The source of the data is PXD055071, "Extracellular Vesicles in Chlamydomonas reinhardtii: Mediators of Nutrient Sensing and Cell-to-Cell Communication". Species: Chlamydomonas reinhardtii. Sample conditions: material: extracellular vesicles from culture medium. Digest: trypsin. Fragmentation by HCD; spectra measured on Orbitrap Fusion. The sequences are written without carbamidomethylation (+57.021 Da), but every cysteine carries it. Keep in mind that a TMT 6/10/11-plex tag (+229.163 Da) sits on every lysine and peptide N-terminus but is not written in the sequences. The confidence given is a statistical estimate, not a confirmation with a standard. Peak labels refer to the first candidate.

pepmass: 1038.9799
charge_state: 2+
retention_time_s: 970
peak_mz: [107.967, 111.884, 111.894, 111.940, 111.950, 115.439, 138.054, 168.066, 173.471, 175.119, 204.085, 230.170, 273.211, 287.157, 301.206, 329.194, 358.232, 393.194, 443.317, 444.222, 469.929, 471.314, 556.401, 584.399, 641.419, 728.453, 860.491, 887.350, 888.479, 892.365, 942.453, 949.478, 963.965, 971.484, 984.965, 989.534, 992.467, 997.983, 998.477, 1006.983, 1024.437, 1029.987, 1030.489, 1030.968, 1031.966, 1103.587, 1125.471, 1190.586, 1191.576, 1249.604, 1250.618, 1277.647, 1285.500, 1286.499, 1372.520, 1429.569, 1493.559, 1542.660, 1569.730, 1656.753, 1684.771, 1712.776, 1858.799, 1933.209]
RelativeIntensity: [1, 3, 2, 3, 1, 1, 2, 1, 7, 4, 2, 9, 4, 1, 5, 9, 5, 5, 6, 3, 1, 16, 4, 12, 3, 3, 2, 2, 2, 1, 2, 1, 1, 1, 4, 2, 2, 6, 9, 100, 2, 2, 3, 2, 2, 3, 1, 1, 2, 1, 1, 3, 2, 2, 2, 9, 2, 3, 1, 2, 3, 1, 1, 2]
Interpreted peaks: y1 = 175.119; intact tag = 230.170; a1 = 273.211; b1 = 301.206; y3-CH4SO = 329.194; b2 = 358.232; y3 = 393.194; a3 = 443.317; y4-CH4SO = 444.222; b3 = 471.314; a4 = 556.401; b4 = 584.399; b5 = 641.419; b6 = 728.453; a7 = 860.491; y7 = 887.350; b7 = 888.479; b8 = 989.534; precursor-CH4SO²⁺ = 1006.983; y9-CH4SO = 1024.437; precursor-H2O²⁺ = 1029.987; precursor-H2O²⁺ M+1 = 1030.489; b9 = 1103.587; b10 = 1190.586; b11 = 1277.647; y13-CH4SO = 1429.569; y13 = 1493.559; y14-CH4SO = 1542.660; b13 = 1569.730; b14 = 1684.771
Candidate sequences:
1) AGLIGSCTNSSYEDM(ox)AR, 0.99
Chemical formula: C81[13C]4H138N23[15N]O32S2 | Mass error: -0.1 ppm | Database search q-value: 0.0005 | Protein: Aconitate hydratase, mitochondrial (CHLRE_01g042750v5, A0A2K3E7I5) | Position in protein: 420-436 | Organism: Chlamydomonas reinhardtii | Precursor neutral mass: 2075.945 Da